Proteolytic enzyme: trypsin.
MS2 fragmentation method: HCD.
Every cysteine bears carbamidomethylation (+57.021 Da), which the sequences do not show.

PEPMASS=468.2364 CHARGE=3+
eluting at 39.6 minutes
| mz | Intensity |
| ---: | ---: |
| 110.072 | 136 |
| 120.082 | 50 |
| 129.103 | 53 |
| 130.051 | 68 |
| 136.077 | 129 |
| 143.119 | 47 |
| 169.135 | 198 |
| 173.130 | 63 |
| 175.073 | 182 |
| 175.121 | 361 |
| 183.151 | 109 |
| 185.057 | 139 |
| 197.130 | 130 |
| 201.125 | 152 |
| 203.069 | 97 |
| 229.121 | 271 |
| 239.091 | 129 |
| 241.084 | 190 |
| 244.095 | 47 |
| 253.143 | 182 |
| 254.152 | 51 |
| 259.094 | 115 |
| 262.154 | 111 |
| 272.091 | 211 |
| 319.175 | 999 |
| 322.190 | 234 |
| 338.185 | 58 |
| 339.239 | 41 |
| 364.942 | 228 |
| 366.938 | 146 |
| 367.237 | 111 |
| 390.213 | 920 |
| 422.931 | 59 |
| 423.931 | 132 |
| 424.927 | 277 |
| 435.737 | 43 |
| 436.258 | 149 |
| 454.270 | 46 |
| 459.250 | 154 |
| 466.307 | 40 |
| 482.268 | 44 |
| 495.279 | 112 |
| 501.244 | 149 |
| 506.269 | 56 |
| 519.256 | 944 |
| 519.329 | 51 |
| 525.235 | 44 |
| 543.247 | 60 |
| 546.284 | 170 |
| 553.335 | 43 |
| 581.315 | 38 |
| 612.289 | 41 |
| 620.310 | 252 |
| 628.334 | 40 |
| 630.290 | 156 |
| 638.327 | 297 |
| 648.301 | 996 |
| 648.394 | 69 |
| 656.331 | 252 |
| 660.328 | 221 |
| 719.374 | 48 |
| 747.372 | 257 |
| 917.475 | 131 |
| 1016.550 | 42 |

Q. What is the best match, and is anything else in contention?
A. DSSPVGLVEEAGSR (confidence 0.99)

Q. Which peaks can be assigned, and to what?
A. internal PV-CO 169.135, a2 175.073, y1 175.121, b2-H2O 185.057, internal PV 197.130, internal VE-CO 201.125, b2 203.069, internal VE 229.121, internal EE-H2O 241.084, internal PVG 254.152, internal EE 259.094, y2 262.154, b3-H2O 272.091, y3 319.175, internal PVGL 367.237, y4 390.213, internal PVGLV 466.307, y5-H2O 501.244, y5 519.256, b6-H2O 525.235, b6 543.247, a7 628.334, y6-H2O 630.290, y6 648.301, b7 656.331, y7 747.372, y9 917.475, y10 1016.550